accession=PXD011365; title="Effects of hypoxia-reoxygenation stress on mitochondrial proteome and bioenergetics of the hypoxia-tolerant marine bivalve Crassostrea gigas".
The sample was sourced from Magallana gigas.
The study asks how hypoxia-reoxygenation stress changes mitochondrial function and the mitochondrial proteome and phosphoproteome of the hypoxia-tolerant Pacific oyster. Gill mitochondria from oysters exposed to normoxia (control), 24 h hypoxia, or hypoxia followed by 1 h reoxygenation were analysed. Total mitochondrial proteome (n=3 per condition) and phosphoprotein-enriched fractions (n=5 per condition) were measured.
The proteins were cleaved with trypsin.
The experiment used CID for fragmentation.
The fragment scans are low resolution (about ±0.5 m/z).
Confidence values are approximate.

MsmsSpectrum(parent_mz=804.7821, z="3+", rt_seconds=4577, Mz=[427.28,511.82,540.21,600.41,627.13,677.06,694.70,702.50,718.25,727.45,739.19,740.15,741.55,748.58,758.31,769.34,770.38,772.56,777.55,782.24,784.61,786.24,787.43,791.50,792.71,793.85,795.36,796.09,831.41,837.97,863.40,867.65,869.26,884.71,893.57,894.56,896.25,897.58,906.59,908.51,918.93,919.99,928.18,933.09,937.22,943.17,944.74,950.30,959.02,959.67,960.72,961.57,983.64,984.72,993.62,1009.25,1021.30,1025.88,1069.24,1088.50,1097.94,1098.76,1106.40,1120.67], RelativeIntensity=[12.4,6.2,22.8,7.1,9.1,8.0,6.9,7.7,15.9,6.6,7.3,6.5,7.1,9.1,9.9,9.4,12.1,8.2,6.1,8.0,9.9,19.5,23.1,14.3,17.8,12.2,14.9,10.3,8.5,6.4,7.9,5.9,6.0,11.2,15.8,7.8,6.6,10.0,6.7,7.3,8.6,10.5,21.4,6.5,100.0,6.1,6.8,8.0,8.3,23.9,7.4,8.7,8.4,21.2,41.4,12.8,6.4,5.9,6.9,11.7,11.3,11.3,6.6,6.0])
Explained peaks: 959.67 = y9, 893.57 = y17^2, 937.22 = y18^2, 993.62 = y19^2, 427.28 = b4, 540.21 = b5, 727.45 = b14^2, 1069.24 = b21^2, 960.72 = y9+i
Peptide: [Gln->pyro-Glu]-QTTIISPTSVDITIPTSLATLTR (tentative)
Neutral mass: 2411.324 Da